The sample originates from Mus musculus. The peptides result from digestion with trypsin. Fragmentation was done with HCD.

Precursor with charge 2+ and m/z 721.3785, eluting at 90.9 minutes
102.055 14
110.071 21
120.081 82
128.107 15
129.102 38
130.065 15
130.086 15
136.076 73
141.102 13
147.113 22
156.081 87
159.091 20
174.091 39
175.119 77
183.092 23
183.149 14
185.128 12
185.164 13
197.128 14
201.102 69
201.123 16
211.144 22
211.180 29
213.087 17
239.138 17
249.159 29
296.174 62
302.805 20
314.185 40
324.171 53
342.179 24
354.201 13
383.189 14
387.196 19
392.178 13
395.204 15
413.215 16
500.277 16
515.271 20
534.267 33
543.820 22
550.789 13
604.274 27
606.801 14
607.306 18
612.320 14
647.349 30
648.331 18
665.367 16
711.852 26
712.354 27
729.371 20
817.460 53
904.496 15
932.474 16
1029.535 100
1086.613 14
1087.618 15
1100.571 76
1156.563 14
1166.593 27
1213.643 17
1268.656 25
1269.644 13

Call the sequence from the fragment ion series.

At charge 2+, a precursor m/z of 721.3785 gives a neutral mass of 1440.742 Da.

From a start of water plus a proton (19.018), the y ions read from the C-terminal end:
y1 175.119: +156.101 = R
y3 387.196: +212.077 = possibly D + P (order not shown)
y4 534.267: +147.071 = F
y5 647.349: +113.082 = L/I
y7 817.460: +170.111 = possibly A + V, or G + L/I (order not shown)
y8 932.474: +115.014 = D
y9 1029.535: +97.061 = P
y10 1100.571: +71.036 = A
y11 1213.643: +113.072 = L/I
From: last y ion; to: whole peptide (MH+); difference: 228.11 = possibly D + L/I, or E + V, or M + P (order not shown)

Beginning at a proton (1.007), read the b ions from the N-terminus:
b? 342.179: +341.172 = a stretch of undetermined residues
b? 413.215: +71.036 = A

From these steps alone: [gap 228.11]LAPD[gap 170.111]LF[gap 212.077]R. L = Leu or Ile.

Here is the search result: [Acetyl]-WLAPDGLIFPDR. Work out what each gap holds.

Gap 228.11 -> [Acetyl]-W (228.090)
Gap 170.111 -> GL (170.106)
Gap 212.077 -> PD (212.080)
The whole peptide comes to 1440.740 Da, against 1440.742 measured.

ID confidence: 85%
Assigned peaks:
120.08,imm(F)
159.09,imm(W)
175.12,y1+
185.13,internal LA
201.10,a1+
213.09,internal PD
314.19,a2+
324.17,b2-H2O+
342.18,b2+
383.19,internal PDGL
387.20,y3+
395.20,b3-H2O+
413.22,b3+
515.27,y9++
534.27,y4+
550.79,y10++
647.35,y5+
817.46,y7+
932.47,y8+
1029.54,y9+
1100.57,y10+
1213.64,y11+